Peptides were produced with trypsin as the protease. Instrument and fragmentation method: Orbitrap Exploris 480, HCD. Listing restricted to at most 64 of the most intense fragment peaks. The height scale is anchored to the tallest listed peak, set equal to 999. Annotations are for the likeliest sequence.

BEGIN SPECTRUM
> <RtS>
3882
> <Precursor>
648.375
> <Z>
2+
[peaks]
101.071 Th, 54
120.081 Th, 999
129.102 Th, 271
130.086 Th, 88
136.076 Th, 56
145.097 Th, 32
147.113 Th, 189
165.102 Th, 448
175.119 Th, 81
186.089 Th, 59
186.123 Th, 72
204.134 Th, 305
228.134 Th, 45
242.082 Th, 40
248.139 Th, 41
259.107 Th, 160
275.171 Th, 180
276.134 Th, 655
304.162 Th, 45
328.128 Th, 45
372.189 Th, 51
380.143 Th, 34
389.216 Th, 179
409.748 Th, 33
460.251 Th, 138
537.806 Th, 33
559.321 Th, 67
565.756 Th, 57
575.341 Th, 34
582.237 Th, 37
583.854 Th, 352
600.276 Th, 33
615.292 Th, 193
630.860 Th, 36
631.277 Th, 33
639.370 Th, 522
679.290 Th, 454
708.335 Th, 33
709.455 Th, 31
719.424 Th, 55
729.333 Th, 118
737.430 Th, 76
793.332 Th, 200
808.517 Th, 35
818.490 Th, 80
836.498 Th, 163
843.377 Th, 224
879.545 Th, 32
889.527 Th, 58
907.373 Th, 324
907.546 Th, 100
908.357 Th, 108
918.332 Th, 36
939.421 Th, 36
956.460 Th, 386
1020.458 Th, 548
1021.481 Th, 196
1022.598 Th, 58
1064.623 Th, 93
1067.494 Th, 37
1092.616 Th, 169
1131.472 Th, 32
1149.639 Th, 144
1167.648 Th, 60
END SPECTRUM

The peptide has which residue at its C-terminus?
K, that is, lysine.

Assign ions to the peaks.
- 147.11: y1 +K
- 204.13: y2 +G
- 275.17: y3 +A
- 389.22: y4 +N
- 460.25: y5 +A
- 559.32: y6 +V
- 583.85: y11(2+)
- 737.43: b6
- 836.50: b7 +V
- 1092.62: b10 +ANA
- 1149.64: b11 +G
- 129.10: y1-18
- 130.09: y1-17
- 186.12: y2-18
- 372.19: y4-17
- 575.34: y11-17(2+)
- 719.42: b6-18
- 818.49: b7-18
- 409.75: b7-18(2+)
- 889.53: b8-18
- 537.81: b10-18(2+)
- 1064.62: a10
- 639.37: p-18(2+)
- 101.07: immonium Q

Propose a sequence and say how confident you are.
{"EPLRQIVANAGK": "99%"}

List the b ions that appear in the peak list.
b6, b7, b10 and b11.

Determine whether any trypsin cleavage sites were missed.
Yes: after R4 (1 in all).

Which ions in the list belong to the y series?
y1, y2, y3, y4, y5, y6 and y11.

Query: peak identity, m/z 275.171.
The annotation at m/z 275.171 is y3, which stands for the last 3 residues (AGK), charge 1+.